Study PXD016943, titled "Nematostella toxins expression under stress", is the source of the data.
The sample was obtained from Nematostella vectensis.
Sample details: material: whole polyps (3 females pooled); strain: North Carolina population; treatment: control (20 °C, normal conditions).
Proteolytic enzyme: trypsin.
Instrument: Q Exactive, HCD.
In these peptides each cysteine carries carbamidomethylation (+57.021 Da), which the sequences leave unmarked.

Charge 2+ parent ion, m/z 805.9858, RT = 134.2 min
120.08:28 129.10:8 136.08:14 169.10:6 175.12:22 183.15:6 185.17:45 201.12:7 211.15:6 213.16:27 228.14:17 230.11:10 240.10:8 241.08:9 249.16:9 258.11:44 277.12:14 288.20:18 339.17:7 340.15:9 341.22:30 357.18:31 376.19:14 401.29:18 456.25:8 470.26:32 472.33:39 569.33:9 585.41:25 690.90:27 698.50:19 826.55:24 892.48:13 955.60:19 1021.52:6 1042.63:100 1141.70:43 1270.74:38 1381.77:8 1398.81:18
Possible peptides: {"IVQEVSEQLIALLR": "high"}
Mods: none
Chemical formula: C72H127N19O22
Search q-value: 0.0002
Assignments:
175.12: y_1
185.17: a_2
213.16: b_2
228.14: internal VQ
230.11: internal QE-CO
240.10: internal QE-H2O
258.11: internal QE
288.20: y_2
339.17: internal VQE-H2O
341.22: b_3
357.18: internal VQE
401.29: y_3
456.25: internal VQEV
470.26: b_4
472.33: y_4
569.33: b_5
585.41: y_5
690.90: y_12-H2O^2
698.50: y_6
826.55: y_7
955.60: y_8
1042.63: y_9
1141.70: y_10
1270.74: y_11
1381.77: y_12-NH3
1398.81: y_12